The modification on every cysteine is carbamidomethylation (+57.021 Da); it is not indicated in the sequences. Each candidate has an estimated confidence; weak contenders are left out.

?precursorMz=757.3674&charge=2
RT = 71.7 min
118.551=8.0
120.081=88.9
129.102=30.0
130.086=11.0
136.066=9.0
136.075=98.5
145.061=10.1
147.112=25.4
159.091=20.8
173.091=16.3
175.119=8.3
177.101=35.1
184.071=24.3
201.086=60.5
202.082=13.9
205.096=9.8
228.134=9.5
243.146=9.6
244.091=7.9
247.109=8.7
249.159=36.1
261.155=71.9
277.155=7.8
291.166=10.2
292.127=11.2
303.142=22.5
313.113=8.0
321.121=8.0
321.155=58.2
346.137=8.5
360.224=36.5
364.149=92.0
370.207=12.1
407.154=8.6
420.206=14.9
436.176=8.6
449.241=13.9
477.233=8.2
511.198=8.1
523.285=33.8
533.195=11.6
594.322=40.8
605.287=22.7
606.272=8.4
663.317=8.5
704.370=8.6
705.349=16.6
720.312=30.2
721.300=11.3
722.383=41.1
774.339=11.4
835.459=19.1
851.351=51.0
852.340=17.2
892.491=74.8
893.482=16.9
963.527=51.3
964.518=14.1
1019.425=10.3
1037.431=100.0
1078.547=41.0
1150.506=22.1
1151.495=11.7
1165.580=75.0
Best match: GSGFSDAGIQAYVNK
Probability correct: 0.99
Modified residues: none; Error: -0.4 ppm; Share of listed intensity explained: 55%; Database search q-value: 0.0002; Measured neutral mass: 1512.720 Da; Order not fixed by the main ion series: G1-S2
Labelled peaks: 136.075 (immonium Y), 120.081 (immonium F), 1165.580 (y11), 892.491 (y8), 261.155 (y2), 963.527 (y9), 722.383 (y6), 1078.547 (y10), 594.322 (y5), 360.224 (y3), 177.101 (int GF-28), 523.285 (y4), 129.102 (y1-18), 147.112 (y1), 184.071 (b3-18), 835.459 (y7), 705.349 (y6-17), 202.082 (b3), 370.207 (int AGIQ), 533.195 (b6-18), 774.339 (b9-18), 292.127 (int SGF), 130.086 (y1-17), 145.061 (b2), 205.096 (int GF), 243.146 (y2-18), 407.154 (int GFSD), 436.176 (b5), 244.091 (int DAG)

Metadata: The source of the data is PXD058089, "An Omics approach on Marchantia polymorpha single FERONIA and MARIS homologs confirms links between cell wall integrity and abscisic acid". The sample is from Marchantia polymorpha. Proteins were cut into peptides with trypsin. Spectra were recorded on Q Exactive Plus using HCD fragmentation.